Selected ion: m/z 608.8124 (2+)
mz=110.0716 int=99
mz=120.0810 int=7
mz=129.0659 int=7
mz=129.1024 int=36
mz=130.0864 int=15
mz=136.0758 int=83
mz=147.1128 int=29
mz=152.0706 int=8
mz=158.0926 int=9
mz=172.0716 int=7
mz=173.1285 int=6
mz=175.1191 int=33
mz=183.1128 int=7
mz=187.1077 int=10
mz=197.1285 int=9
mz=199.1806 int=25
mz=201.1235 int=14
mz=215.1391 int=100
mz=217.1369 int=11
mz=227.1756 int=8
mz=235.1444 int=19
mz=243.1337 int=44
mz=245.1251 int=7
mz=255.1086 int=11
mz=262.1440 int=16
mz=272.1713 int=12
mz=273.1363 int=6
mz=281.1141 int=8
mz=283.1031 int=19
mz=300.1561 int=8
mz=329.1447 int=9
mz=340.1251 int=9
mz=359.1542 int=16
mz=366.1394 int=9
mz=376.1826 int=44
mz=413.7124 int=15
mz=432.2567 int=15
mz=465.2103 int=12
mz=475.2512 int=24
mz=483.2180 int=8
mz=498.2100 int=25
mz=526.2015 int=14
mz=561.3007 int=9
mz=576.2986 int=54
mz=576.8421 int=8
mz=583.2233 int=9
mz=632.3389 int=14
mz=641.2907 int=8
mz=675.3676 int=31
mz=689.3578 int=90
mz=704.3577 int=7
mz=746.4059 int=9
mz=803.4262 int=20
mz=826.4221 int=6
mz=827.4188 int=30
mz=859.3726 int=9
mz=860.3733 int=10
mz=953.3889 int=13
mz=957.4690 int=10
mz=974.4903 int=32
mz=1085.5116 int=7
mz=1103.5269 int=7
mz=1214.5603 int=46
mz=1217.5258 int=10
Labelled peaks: 129.1024 is y1-H2O, 130.0864 is y1-NH3, 147.1128 is y1, 215.1391 is a2, 243.1337 is b2, 300.1561 is b3, 329.1447 is int VND, 359.1542 is y3-NH3, 376.1826 is y3, 475.2512 is y4, 576.2986 is y5, 675.3676 is y6, 746.4059 is y7, 803.4262 is y8, 957.4690 is y10-NH3, 974.4903 is y10, 1103.5269 is y11
Matches:
1. LEGNGAVTVNDK (confident, 99%)
Modifications: none
Elemental formula: C50H85N15O20
Calculated mass: 1215.6095 Da
Mass error: +0.6 ppm
Share of listed intensity explained: 37%

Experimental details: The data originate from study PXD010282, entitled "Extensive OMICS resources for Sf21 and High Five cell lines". The study's record names Spodoptera frugiperda and Trichoplusia ni. Sample conditions: strain: Sf21; material: cells; extract: tryptic peptides, high pH reversed-phase prefractionated; method: MaxQuant Andromeda peak list, HCD FTMS. Digestion: trypsin. Note that fragments of known charge are reported as if singly charged.